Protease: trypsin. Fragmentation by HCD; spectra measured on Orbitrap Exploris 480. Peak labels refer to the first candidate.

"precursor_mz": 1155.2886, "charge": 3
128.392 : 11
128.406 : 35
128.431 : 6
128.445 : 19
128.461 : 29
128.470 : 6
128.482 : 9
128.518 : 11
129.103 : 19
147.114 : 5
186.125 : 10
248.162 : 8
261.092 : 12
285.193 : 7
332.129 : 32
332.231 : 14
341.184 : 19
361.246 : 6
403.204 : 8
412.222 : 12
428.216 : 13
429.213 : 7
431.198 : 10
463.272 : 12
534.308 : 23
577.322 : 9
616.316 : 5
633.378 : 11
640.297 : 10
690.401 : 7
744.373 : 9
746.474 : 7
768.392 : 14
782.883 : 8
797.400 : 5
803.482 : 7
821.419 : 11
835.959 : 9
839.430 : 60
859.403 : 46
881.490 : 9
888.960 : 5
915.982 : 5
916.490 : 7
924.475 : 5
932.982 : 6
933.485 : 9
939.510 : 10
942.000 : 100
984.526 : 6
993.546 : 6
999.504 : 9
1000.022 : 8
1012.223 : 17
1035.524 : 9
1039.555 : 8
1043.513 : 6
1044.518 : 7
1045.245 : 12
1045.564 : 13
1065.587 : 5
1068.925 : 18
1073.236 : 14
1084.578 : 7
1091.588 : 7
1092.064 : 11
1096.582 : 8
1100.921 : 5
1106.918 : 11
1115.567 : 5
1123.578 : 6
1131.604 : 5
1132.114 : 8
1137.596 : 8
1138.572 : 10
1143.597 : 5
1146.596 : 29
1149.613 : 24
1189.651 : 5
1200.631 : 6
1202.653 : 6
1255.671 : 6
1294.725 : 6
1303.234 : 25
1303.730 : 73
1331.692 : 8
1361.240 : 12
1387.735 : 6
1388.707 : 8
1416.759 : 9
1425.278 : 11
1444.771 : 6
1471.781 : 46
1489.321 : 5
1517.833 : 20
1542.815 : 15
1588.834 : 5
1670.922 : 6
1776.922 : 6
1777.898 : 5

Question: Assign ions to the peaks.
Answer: 1303.730 -> y23^2+ isotope; 859.403 -> b8; 332.129 -> b3; 1303.234 -> y23^2+; 1149.613 -> p-17^3+; 129.103 -> y1-18; 261.092 -> b2; 431.198 -> b4; 744.373 -> b7; 881.490 -> b16^2+; 577.322 -> y5; 403.204 -> a4; 248.162 -> y2; 1132.114 -> b21^2+ isotope; 1096.582 -> y19-17^2+; 285.193 -> int(VGK); 690.401 -> y6; 916.490 -> y16^2+ isotope; 429.213 -> int(GKQD); 803.482 -> y7; 361.246 -> y3; 984.526 -> y17^2+; 1294.725 -> y23-17^2+; 1202.653 -> y10; 1255.671 -> y11-18; 1387.735 -> y12; 147.114 -> y1; 1065.587 -> y9; 915.982 -> y16^2+; 1131.604 -> b21^2+; 616.316 -> b6

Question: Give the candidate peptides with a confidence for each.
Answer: MEAVGKQDPSVIKLHKDSINAHFDILSELTK
Reliability: confident, 99%
Alternative assignments: none
Likely interfering peptide: AAGLDPDKAPANWQELVAMGKK (2+, m/z 1155.61): 332.231 -> y3; 428.216 -> b5; 463.272 -> y4; 534.308 -> y5; 633.378 -> y6; 640.297 -> b7; 768.392 -> b8; 839.430 -> b9; 1189.651 -> y10; 1471.781 -> y13; 1542.815 -> y14; 1670.922 -> y15